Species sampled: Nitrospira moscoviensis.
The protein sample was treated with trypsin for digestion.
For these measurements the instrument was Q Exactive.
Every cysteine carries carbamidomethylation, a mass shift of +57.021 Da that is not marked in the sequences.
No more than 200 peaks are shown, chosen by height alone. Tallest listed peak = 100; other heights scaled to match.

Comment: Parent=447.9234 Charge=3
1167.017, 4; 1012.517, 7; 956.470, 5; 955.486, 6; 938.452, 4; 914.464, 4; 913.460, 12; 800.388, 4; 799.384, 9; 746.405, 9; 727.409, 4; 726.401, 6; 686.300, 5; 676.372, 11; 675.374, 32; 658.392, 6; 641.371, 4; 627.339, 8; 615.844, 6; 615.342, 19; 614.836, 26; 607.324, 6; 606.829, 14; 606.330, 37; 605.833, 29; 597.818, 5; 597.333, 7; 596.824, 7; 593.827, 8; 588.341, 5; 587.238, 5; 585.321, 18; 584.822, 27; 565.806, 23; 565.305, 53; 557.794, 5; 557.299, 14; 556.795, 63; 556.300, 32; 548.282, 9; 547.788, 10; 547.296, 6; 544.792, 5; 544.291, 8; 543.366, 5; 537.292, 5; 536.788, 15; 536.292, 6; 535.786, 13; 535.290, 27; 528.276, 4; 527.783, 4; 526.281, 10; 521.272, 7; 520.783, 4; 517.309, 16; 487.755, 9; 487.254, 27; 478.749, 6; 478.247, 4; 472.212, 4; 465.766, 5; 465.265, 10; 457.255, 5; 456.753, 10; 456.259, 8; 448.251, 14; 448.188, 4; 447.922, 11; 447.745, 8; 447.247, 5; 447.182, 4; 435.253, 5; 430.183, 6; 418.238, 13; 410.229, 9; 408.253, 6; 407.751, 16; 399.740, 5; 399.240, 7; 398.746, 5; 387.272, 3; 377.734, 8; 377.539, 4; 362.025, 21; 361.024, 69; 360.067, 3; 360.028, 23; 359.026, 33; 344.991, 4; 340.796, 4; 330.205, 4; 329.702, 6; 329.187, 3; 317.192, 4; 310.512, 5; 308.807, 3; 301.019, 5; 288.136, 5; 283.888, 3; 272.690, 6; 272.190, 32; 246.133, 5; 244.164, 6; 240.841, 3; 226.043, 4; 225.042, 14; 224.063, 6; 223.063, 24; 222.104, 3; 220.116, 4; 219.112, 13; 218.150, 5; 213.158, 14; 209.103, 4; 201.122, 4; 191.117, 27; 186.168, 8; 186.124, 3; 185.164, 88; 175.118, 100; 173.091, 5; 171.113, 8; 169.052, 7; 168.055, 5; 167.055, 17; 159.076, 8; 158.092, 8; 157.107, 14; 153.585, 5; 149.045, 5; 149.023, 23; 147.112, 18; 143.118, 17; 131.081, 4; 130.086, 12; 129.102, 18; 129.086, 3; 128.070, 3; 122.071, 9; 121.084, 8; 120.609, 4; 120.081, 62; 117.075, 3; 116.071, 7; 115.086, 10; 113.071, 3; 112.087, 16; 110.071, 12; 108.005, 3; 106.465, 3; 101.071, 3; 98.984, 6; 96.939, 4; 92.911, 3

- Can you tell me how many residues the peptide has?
  11 residues long.

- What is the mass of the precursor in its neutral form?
  It is 1340.748 Da, since (m/z − 1.00728) × 3 gives that value.

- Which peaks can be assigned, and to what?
  112.09 imm R-NH3, 143.12 internal-VA-CO, 157.11 y1-H2O, 158.09 y1-NH3, 171.11 internal-VA, 175.12 y1, 185.16 a2, 186.17 a2 13C, 213.16 b2, 272.19 y4++, 272.69 y4++ 13C, 329.70 y5++, 330.21 y5++ 13C, 398.75 y6-H2O++, 399.24 y6-NH3++, 399.74 y6-NH3++ 13C, 407.75 y6++, 408.25 y6++ 13C, 410.23 y10+++, 447.92 p+++, 456.26 y7-H2O++, 456.75 y7-NH3++, 457.26 y7-NH3++ 13C, 465.27 y7++, 465.77 y7++ 13C, 472.21 internal-AEDR, 520.78 y8-H2O++, 521.27 y8-NH3++, 543.37 y4, 556.30 y9-H2O++, 556.80 y9-NH3++, 557.30 y9-NH3++ 13C, 565.31 y9++, 565.81 y9++ 13C, 605.83 y10-H2O++, 606.33 y10-NH3++, 606.83 y10-NH3++ 13C, 614.84 y10++, 615.34 y10++ 13C, 615.84 y10++ 13C2, 641.37 y5-NH3, 658.39 y5, 799.38 b7, 800.39 b7 13C

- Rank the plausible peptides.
  IVAEDRDVIRR
Confidence: 0.99
Lower-ranked matches: -